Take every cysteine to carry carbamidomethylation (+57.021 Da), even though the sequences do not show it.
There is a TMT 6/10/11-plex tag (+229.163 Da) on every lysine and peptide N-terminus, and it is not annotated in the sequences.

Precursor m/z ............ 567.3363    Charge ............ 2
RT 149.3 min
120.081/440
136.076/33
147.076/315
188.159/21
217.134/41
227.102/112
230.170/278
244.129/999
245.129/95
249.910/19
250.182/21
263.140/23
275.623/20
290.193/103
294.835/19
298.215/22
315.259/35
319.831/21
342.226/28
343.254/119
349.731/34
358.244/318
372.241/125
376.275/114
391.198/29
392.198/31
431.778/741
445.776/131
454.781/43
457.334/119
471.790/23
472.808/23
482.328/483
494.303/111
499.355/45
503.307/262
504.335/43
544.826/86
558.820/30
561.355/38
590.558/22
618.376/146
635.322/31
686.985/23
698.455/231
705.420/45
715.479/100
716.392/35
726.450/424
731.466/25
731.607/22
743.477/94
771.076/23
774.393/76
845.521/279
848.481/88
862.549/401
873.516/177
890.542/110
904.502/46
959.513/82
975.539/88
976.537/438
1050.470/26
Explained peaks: {"y1": 147.076, "y2": 244.129, "y3": 391.198, "y5": 635.322, "b1": 343.254, "b2": 499.355, "b4": 743.477, "b4++": 372.241, "b5": 890.542, "b5++": 445.776, "b6++": 494.303, "y2-NH3": 227.102, "y6-NH3": 774.393, "b2-NH3": 482.328, "b4-NH3": 726.450, "b5-NH3": 873.516, "a1": 315.259, "a4": 715.479, "a5": 862.549, "parent-NH3++": 558.820, "int. PF-CO": 217.134, "int. PF": 245.129, "int. PFF": 392.198, "imm. F": 120.081, "tag ion": 230.170}
Peptide: IRPFFPQ - 95%
Modified residues: only the fixed ones | Formula: C53[13C]4H85N12[15N]O11 | Calculated monoisotopic mass: 1132.6596 Da | Share of listed intensity explained: 56% | Bonds covered: 5 of 6 | Source protein: Fibrinogen beta chain (FGB, P02675) | Position in protein: 484-490 | Organism: Homo sapiens | Peptide ends: one end was not made by the enzyme | Stretches of unproven order: P3-F4

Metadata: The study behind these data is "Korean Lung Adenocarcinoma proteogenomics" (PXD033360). Sample species: Homo sapiens. Sample details: material: lung tissue; clinical group: never-smoker lung adenocarcinoma without EGFR or ALK alteration; extract: tryptic peptides, high-pH reversed-phase fraction, global proteome; fraction: 1. Digestion: trypsin. Fragment spectra were generated by HCD and measured on Q Exactive.